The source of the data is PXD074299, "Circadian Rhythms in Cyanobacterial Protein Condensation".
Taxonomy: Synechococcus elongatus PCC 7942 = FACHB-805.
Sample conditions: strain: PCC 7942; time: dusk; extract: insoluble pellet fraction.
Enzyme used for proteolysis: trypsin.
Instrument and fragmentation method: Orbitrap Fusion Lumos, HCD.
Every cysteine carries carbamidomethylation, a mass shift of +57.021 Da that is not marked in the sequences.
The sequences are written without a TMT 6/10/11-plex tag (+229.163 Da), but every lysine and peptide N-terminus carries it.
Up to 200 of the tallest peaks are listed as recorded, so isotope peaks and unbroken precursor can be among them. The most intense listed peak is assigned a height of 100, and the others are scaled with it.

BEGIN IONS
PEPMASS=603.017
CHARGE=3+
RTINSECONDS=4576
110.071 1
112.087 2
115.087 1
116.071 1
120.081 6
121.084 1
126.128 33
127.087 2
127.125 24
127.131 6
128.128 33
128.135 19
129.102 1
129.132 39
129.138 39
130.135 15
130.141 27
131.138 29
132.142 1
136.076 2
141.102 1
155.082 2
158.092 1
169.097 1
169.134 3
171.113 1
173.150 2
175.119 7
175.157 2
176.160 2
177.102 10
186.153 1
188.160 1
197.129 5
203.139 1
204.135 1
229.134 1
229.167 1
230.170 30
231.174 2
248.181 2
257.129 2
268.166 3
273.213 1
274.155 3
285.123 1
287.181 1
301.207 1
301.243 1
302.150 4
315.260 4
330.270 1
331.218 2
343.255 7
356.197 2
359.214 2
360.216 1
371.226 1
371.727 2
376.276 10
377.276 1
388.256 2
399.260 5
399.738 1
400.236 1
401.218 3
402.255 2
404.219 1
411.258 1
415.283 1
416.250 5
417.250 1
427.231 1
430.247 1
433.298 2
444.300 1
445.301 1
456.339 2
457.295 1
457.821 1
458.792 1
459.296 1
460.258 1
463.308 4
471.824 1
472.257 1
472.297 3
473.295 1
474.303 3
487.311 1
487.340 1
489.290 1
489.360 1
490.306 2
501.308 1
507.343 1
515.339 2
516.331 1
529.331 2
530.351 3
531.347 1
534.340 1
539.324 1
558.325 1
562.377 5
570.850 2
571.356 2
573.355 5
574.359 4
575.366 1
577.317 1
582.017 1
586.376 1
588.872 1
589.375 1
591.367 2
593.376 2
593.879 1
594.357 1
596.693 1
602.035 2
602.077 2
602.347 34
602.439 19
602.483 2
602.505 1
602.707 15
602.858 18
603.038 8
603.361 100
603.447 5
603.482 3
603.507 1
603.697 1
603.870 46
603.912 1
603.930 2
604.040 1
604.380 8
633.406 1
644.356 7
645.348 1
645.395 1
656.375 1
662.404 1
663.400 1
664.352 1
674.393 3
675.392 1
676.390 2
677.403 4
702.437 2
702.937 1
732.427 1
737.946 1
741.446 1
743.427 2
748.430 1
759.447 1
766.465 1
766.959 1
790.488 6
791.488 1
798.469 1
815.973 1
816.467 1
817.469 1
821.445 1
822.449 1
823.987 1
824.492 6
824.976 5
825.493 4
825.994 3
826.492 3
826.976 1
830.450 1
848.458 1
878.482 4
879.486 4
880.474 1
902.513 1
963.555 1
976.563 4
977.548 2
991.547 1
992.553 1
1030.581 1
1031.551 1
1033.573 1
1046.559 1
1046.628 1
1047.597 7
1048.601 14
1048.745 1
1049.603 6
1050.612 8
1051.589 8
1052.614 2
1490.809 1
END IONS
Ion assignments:
ion	m/z
y1	376.276
y2	433.298
y3	534.340
y4	591.367
y5	662.404
b1	359.214
b2	460.258
b4	674.393
b6	878.482
y2-H2O	415.283
y3-H2O	516.331
y4-H2O	573.355
y4-H2O++	287.181
y6-H2O	741.446
y6-H2O++	371.226
y7-H2O	798.469
y7-H2O++	399.738
y10-H2O++	558.325
b8-H2O	1030.581
a1	331.218
internal-LGP	268.166
immonium F	120.081
tag ion	230.170
reporter ion	126.128
reporter ion	127.125
reporter ion	127.131
reporter ion	128.128
reporter ion	128.135
reporter ion	129.132
reporter ion	129.138
reporter ion	130.135
reporter ion	130.141
reporter ion	131.138
immonium F iso1	121.084
reporter ion iso1	132.142
tag ion iso1	231.174
y1 iso1	377.276
y7-H2O++ iso1	400.236
y5 iso1	663.400
b4 iso1	675.392
b6 iso1	879.486
b6 iso2	880.474
Peptide call: ETLTFGLGPAGTGK, almost certain
Elemental formula: C76[13C]8H137N17[15N]2O24
Theoretical neutral mass: 1806.0293 Da
Explained intensity: 39%
Cleavages seen: 9 of 13
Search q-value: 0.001
Protein match: PhoH-like protein (Synpcc7942_1775, Q31MB4)
Species: Synechococcus elongatus